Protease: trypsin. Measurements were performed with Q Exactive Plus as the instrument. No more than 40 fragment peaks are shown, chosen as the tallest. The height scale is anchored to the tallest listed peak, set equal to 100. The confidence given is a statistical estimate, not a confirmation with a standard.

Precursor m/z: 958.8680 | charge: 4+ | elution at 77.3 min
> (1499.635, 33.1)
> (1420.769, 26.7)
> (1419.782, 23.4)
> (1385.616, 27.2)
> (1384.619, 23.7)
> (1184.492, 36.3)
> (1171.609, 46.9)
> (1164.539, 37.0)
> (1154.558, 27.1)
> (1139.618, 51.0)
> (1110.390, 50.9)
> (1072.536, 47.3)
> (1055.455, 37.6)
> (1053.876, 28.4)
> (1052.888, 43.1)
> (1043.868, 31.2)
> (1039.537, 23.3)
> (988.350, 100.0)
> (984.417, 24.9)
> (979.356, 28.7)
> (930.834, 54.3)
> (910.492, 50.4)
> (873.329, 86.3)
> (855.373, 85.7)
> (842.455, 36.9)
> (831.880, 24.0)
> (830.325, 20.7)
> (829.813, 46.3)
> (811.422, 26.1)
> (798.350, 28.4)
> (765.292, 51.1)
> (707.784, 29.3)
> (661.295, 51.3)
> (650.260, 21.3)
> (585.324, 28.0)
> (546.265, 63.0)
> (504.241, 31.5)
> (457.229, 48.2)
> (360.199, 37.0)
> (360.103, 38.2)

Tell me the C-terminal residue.
Arginine (R)

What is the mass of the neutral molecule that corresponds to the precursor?
The calculation (m/z − 1.00728) × 4 returns 3831.443 Da.

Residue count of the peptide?
It contains 35 residues.

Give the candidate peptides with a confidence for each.
IDLDKPEVEDDDDNDEDDSEDDDEAEGHDGEAGGR
Confidence: 99%

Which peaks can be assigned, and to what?
360.10: internal EDD
360.20: y4
457.23: b4
546.27: y6
585.32: b5
650.26: y13++
661.30: y7
707.78: y14++
765.29: y15++
798.35: y8
811.42: b7
829.81: y16++
855.37: y9
873.33: y17++
910.49: b8
930.83: y18++
979.36: y19-H2O++
984.42: y10
988.35: y19++
1039.54: b9
1043.87: y20-H2O++
1052.89: y20++
1055.46: y11
1110.39: y21++
1154.56: b10
1184.49: y12
1384.62: b12
1385.62: b12 13C
1499.64: b13

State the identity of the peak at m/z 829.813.
What appears at m/z 829.813 is y16++, namely the last 16 residues (EDDDEAEGHDGEAGGR), charge 2+.

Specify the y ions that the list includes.
y4, y6, y7, y8, y9, y10, y11, y12, y13, y14, y15, y16, y17, y18, y19, y20 and y21.